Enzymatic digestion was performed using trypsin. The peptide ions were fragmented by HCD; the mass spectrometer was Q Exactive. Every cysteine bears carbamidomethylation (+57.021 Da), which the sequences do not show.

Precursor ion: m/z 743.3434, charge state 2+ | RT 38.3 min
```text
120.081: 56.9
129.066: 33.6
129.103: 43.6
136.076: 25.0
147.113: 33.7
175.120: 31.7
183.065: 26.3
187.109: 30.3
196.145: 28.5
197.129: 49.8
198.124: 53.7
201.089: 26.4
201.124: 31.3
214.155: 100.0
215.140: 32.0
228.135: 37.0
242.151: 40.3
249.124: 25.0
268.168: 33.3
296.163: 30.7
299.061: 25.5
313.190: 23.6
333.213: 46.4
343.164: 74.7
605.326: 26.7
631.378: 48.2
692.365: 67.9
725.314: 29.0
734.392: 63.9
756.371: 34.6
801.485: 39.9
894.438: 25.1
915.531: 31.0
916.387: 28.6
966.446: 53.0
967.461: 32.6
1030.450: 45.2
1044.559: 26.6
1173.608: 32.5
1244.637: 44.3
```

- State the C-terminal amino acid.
  Residue: arginine (R).

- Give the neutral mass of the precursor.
  (m/z − 1.00728) × 2 = 1484.672 Da.

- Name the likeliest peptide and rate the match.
  #1 AGVDINCGTYM(ox)LR - 0.99

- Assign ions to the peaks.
  129.066 -> b2; 136.076 -> Imm-Y; 175.120 -> y1; 228.135 -> b3; 343.164 -> b4; 756.371 -> y6; 966.446 -> y8-CH4SO; 1030.450 -> y8